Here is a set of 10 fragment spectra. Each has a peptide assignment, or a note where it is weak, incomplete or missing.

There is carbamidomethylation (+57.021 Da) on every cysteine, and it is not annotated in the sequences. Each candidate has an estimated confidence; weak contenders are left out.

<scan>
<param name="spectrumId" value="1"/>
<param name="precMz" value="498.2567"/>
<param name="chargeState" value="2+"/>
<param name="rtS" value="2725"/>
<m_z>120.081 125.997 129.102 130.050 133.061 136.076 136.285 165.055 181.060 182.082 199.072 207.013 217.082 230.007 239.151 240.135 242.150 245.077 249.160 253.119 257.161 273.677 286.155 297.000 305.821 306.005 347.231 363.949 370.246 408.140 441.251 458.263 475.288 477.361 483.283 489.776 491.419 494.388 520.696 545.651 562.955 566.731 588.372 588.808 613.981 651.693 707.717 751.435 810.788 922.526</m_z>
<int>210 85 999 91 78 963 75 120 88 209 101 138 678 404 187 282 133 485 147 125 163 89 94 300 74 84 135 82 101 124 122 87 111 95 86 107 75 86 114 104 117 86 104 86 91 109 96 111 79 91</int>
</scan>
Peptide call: DEYLQKTV
Estimated probability: 0.98
Not ruled out: none
Modifications: none; Calculated mass: 994.4971 Da; Protein match: Ferritin light chain (Fer2LCH, A0A7E5WUT2); Residues: 224-231; Organism: Trichoplusia ni; Observed mass: 994.499 Da
Peak identities:
347.23 → y3 +KTV
475.29 → y4 +Q
588.37 → y5 +L
751.44 → y6 +Y
245.08 → b2 +DE
408.14 → b3 +Y
458.26 → y4-NH3
217.08 → a2
370.25 → LQK internal
136.08 → imm(Y)

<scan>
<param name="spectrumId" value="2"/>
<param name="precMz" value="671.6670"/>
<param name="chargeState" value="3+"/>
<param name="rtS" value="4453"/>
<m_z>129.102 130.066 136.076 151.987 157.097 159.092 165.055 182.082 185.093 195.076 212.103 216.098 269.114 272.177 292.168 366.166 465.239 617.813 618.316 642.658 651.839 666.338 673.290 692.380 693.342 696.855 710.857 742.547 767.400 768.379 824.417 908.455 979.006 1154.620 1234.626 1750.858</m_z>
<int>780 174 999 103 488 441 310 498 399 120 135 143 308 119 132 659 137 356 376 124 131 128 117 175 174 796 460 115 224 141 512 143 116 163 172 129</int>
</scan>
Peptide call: DSYKQQRISQWINPSY
Estimated probability: 0.90
Not ruled out: none
Modifications: none; Calculated mass: 2011.9752 Da; Protein match: Uncharacterized protein LOC113498449 (LOC113498449, A0A7E5W0W7); Residues: 160-175; Organism: Trichoplusia ni; Observed mass: 2011.979 Da
Peak identities:
182.08 → y1 +Y
269.11 → y2 +S
366.17 → y3 +P
1234.63 → b10
617.81 → b10^2
710.86 → b11^2 +W
767.40 → b12^2 +I
824.42 → b13^2 +N
157.10 → PS-CO internal
185.09 → PS internal
212.10 → NP internal
216.10 → SQ internal
292.17 → YK internal
136.08 → imm(Y)
159.09 → imm(W)
618.32 → b10^2 13C

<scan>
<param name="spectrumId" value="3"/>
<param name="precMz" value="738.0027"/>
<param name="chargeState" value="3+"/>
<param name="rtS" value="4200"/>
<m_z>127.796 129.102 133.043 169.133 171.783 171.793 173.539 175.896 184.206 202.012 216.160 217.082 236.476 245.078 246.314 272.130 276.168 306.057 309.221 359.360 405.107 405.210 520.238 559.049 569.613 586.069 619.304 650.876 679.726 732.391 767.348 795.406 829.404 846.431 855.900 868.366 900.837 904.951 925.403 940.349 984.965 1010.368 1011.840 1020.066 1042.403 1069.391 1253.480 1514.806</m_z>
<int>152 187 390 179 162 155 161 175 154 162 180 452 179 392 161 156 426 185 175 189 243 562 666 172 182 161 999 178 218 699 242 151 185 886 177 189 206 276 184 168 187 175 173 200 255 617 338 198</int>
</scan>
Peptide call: DECYTRDEPSLNLVDETR
Estimated probability: 0.99
Not ruled out: none
Modifications: only the fixed ones; Calculated mass: 2210.9750 Da; Protein match: Trithorax group protein osa (LOC113499557, A0A7E5W5B5); Residues: 1334-1351; Organism: Trichoplusia ni; Observed mass: 2210.986 Da
Peak identities:
276.17 → y2 +TR
405.21 → y3 +E
520.24 → y4 +D
619.30 → y5 +V
732.39 → y6 +L
846.43 → y7 +N
245.08 → b2 +DE
405.11 → b3 +C
940.35 → b7
1069.39 → b8 +E
1253.48 → b10 +PS
829.40 → y7-NH3
217.08 → a2
133.04 → imm(C(cam))

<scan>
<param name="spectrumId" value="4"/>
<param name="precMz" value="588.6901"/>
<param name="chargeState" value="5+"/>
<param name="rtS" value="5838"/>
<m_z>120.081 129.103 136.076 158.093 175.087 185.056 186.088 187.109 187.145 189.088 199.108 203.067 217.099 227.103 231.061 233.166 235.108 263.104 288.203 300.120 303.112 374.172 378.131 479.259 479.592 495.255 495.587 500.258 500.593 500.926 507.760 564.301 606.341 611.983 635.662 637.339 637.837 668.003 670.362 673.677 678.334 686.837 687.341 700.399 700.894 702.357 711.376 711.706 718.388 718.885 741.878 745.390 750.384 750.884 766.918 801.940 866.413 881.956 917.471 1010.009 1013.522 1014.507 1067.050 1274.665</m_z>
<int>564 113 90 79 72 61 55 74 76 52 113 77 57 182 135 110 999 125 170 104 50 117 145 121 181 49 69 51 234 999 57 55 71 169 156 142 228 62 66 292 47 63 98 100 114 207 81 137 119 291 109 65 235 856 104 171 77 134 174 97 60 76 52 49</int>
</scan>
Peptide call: DDFIDTTLNAACAMAKHRHAPSVELR
Estimated probability: 0.90
Not ruled out: none
Modifications: only the fixed ones; Calculated mass: 2938.4178 Da; Protein match: Transcription initiation factor TFIID subunit 12 (LOC113499529, A0A7E5W588); Residues: 103-128; Organism: Trichoplusia ni; Observed mass: 2938.414 Da
Peak identities:
288.20 → y2 +LR
700.40 → y6
700.89 → y12^2
801.94 → y14^2 +AM
881.96 → y15^2 +C
917.47 → y16^2 +A
611.98 → y16^3
635.66 → y17^3 +A
1010.01 → y18^2 +N
673.68 → y18^3
711.38 → y19^3 +L
231.06 → b2 +DD
378.13 → b3 +F
158.09 → y1-NH3
203.07 → a2
303.11 → AAC internal
120.08 → imm(F)
711.71 → y19^3 13C

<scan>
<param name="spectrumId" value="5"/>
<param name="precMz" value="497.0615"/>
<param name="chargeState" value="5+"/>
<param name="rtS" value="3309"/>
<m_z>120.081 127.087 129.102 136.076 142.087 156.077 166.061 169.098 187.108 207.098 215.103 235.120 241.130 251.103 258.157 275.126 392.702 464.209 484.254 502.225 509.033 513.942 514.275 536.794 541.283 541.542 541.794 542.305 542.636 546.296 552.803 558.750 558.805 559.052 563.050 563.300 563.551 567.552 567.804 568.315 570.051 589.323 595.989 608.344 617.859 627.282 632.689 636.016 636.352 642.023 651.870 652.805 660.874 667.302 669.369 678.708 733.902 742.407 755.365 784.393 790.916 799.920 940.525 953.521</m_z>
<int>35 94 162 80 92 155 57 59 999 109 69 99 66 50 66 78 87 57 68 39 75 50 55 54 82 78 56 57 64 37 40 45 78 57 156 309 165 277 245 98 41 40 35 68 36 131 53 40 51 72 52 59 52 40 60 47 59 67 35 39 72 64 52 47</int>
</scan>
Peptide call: DVTRPEGKDYSVHRLILGTHTS
Estimated probability: 0.90
Not ruled out: none
Modifications: none; Calculated mass: 2480.2772 Da; Protein match: Probable histone-binding protein Caf1 (LOC113509042, A0A7E5X604); Residues: 54-75; Organism: Trichoplusia ni; Observed mass: 2480.271 Da
Peak identities:
207.10 → y2 +TS
502.23 → y5 +GTH
660.87 → y12^2
742.41 → y13^2 +Y
799.92 → y14^2 +D
215.10 → b2 +DV
755.37 → b7
651.87 → y12-H2O^2
790.92 → y14-H2O^2
187.11 → a2
484.25 → TRPE internal
136.08 → imm(Y)

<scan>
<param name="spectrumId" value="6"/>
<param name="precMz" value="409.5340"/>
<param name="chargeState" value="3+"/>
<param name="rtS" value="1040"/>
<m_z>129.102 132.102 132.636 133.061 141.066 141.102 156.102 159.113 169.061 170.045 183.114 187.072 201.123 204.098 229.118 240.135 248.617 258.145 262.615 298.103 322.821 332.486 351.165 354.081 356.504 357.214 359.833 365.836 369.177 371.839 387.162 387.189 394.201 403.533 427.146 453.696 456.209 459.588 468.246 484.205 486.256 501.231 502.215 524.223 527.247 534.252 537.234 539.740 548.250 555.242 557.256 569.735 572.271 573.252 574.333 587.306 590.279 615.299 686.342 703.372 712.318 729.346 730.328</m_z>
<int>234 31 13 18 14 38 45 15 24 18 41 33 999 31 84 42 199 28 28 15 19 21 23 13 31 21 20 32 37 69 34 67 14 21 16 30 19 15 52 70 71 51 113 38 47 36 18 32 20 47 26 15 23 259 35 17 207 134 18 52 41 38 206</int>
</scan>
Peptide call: DRDHENRATI
Estimated probability: 0.90
Not ruled out: none
Modifications: none; Calculated mass: 1225.5800 Da; Protein match: Rho-associated protein kinase let-502 (LOC113493196, A0A7E5VF05); Residues: 935-944; Organism: Trichoplusia ni; Observed mass: 1225.580 Da
Peak identities:
132.10 → y1 +I
574.33 → y5
703.37 → y6 +E
387.16 → b3 +DRD
524.22 → b4 +H
262.62 → b4^2
548.25 → b9^2
686.34 → y6-NH3
453.70 → b7-NH3^2
539.74 → b9-NH3^2
403.53 → prec-H2O^3

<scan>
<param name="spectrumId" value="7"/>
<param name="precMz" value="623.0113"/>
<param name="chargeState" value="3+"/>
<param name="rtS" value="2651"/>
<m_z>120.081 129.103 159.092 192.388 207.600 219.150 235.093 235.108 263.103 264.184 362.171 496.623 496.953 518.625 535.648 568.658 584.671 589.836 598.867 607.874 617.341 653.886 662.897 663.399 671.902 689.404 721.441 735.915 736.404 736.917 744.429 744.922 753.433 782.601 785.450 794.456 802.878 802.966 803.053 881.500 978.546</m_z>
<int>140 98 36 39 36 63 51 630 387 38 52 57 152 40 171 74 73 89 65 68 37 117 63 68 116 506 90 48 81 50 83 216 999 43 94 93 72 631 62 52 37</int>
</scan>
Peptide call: DFVQAKTVRKNRIEY
Estimated probability: 0.90
Not ruled out: none
Modifications: none; Calculated mass: 1866.0112 Da; Protein match: THO complex subunit 7 homolog (LOC113505851, A0A7E5WUH8); Residues: 104-118; Organism: Trichoplusia ni; Observed mass: 1866.012 Da
Peak identities:
978.55 → y7
589.84 → y9^2 +TV
653.89 → y10^2 +K
689.40 → y11^2 +A
753.43 → y12^2 +Q
802.97 → y13^2 +V
535.65 → y13^3
584.67 → y14^3 +F
263.10 → b2 +DF
362.17 → b3 +V
744.43 → y12-H2O^2
744.92 → y12-NH3^2
794.46 → y13-NH3^2
235.11 → a2
617.34 → prec-NH3^3
120.08 → imm(F)

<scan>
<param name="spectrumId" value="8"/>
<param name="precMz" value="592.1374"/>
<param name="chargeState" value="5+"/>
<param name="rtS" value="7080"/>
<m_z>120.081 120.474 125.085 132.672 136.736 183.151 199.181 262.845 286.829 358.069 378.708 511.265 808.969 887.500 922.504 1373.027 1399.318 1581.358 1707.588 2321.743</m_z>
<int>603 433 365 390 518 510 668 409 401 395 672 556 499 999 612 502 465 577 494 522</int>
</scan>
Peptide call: DKKGFTPLILAATAGHEKIVEILLNHGA
Estimated probability: 0.60
Not ruled out: none of these (0.40)
Observed mass: 2955.651 Da
Peak identities:
511.27 → y5
922.50 → y18^2
887.50 → b8
378.71 → b7-H2O^2
120.08 → imm(F)

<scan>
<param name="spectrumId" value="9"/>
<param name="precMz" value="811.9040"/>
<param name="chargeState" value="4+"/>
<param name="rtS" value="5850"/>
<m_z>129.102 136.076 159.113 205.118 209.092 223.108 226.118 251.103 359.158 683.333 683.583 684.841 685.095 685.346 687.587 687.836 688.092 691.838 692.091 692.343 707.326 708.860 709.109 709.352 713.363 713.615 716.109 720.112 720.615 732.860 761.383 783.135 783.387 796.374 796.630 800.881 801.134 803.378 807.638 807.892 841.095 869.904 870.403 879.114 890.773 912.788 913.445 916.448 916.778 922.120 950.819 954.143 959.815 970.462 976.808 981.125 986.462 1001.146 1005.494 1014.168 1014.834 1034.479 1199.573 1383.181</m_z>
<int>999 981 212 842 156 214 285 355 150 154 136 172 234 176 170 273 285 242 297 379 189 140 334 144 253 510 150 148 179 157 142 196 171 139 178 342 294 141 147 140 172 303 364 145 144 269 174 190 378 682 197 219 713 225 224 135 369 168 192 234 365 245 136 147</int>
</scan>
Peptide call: DGCNVKYRPEHGPLDAWRKIQNEIYSV
Estimated probability: 0.90
Not ruled out: none
Modifications: only the fixed ones; Calculated mass: 3243.5884 Da; Protein match: Large ribosomal subunit protein uL16 (LOC113504531, A0A7E5WQP8); Residues: 193-219; Organism: Trichoplusia ni; Observed mass: 3243.587 Da
Peak identities:
205.12 → y2 +SV
707.33 → b12^2
869.90 → b15^2 +PLD
841.10 → b21^3
879.11 → b22^3 +N
922.12 → b23^3 +E
959.82 → b24^3 +I
1014.17 → b25^3 +Y
803.38 → b14-H2O^2
807.64 → prec-NH3^4
136.08 → imm(Y)
807.89 → prec-NH3^4 13C
870.40 → b15^2 13C

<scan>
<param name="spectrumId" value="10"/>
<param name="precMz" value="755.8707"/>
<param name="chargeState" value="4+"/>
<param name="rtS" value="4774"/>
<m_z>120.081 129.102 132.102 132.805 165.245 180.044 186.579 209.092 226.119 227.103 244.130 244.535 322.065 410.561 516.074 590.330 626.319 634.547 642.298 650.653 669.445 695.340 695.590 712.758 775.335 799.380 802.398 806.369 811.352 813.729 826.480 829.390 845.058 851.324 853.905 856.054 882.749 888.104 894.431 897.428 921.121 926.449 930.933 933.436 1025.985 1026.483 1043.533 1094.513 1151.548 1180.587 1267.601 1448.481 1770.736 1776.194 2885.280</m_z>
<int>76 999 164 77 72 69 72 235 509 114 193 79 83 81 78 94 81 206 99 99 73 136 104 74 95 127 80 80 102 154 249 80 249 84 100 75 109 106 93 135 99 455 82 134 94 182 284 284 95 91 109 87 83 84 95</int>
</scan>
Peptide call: DKPELHLHWAHFEEAHGCPARAADIL
Estimated probability: 0.90
Not ruled out: none
Modifications: only the fixed ones; Calculated mass: 3019.4511 Da; Protein match: Pre-mRNA-processing factor 39 isoform X1 (LOC113504863, A0A7E5WSK8); Residues: 731-756; Organism: Trichoplusia ni; Observed mass: 3019.454 Da
Peak identities:
132.10 → y1 +L
826.48 → y8
1043.53 → y10 +GC
1180.59 → y11 +H
626.32 → y12^2 +A
897.43 → y16^2
1025.99 → y18^2 +WA
1094.51 → y19^2 +H
926.45 → y24^3
244.13 → b2 +DK
226.12 → b2-H2O
227.10 → b2-NH3
590.33 → PELHL internal
120.08 → imm(F)
1026.48 → y18^2 13C

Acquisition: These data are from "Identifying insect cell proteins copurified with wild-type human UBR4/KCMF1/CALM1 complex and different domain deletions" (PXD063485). The sample was obtained from Trichoplusia ni. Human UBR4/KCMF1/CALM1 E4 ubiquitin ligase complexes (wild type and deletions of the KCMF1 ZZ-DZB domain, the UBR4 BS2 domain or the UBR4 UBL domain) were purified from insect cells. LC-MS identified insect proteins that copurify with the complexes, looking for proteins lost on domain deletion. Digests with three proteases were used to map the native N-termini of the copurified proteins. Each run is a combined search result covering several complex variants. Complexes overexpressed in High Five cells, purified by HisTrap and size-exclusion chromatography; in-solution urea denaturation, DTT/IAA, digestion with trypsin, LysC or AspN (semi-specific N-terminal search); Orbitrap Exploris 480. Conditions of this sample: strain: High Five cells; material: purified recombinant human UBR4/KCMF1/CALM1 complex with copurified insect proteins; extract: HisTrap affinity and size-exclusion purification. The digest was prepared with Asp-N. Recorded with HCD fragmentation (instrument: Orbitrap Exploris 480).